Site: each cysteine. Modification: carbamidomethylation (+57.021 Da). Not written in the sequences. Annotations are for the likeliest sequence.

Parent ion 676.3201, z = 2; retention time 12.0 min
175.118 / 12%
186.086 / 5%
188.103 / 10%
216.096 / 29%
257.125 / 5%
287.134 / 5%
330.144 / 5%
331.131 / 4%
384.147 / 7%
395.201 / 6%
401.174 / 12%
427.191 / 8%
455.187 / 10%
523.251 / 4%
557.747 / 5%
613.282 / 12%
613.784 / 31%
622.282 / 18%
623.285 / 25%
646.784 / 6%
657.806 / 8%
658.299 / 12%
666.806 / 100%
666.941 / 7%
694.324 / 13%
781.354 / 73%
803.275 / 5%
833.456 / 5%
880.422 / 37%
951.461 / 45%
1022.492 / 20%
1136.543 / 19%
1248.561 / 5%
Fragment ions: 175.118: y1; 186.086: internal NA; 188.103: a2; 216.096: b2; 257.125: internal NAA; 287.134: internal TNA; 330.144: b3; 384.147: b4-NH3; 395.201: y3; 401.174: b4; 455.187: b5-NH3; 523.251: y4; 694.324: y6; 781.354: y7; 880.422: y8; 951.461: y9; 1022.492: y10; 1136.543: y11
Candidate peptides:
1. NTNAAVSGNQGYR [99%]
Calculated mass: 1350.6276 Da; Precursor mass error: -1.5 ppm; Intensity explained: 56%; Bond coverage: 9 of 12; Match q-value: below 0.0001; From protein: Cuticle collagen dpy-17 (dpy-17, Q20778); Location: 339-351; Precursor neutral mass: 1350.626 Da; Stretches of unproven order: N1-T2, G8-N9, G11-Y12

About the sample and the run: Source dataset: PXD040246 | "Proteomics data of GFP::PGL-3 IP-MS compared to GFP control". organism=Caenorhabditis elegans. The proteins were cleaved with trypsin. The peptide ions were fragmented by HCD; the mass spectrometer was Orbitrap Exploris 480.